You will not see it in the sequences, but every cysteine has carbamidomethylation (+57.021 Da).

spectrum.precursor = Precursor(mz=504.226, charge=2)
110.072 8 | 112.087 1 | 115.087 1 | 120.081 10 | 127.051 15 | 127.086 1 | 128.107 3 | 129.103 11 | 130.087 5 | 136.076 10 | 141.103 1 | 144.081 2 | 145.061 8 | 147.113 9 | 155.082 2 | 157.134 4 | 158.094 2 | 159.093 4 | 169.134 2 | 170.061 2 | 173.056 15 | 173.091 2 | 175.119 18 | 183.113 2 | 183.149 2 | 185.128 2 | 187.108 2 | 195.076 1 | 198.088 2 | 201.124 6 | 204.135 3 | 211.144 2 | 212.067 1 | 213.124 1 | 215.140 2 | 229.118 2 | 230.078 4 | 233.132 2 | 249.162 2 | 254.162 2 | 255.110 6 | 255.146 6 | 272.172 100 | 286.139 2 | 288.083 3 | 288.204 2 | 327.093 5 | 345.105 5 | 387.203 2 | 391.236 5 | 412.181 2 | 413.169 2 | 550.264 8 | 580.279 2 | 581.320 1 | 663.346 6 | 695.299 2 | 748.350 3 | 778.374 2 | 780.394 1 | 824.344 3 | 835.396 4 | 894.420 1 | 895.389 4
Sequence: GDGDLYDPR
Probability: 0.99
Chemical formula: C42H62N12O17; Share of listed intensity explained: 60%; Bonds covered: 7 of 8; Neutral mass: 1006.437 Da
Interpreted peaks: y(1) +R at 175.119 | y(2) +P at 272.172 | y(3) +D at 387.203 | y(4) +Y at 550.264 | y(5) +L at 663.346 | y(6) +D at 778.374 | y(7) +G at 835.396 | b(2) +GD at 173.056 | b(3) +G at 230.078 | b(4) +D at 345.105 | y(1)-NH3 at 158.094 | y(2)-H2O at 254.162 | y(2)-NH3 at 255.146 | b(3)-H2O at 212.067 | b(4)-H2O at 327.093 | a(2) at 145.061 | int DL-CO at 201.124 | int DL at 229.118 | int GDL at 286.139 | int DGD at 288.083 | immonium R-NH3 at 112.087 | immonium Y at 136.076

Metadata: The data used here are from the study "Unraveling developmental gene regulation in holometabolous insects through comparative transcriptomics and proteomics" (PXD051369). The sample material stems from Bombyx mori. The sample: material: whole animal; time: pupa, day 3 post-pupation; stage: pupa. Digested with trypsin. Setup: Orbitrap Exploris 480, HCD.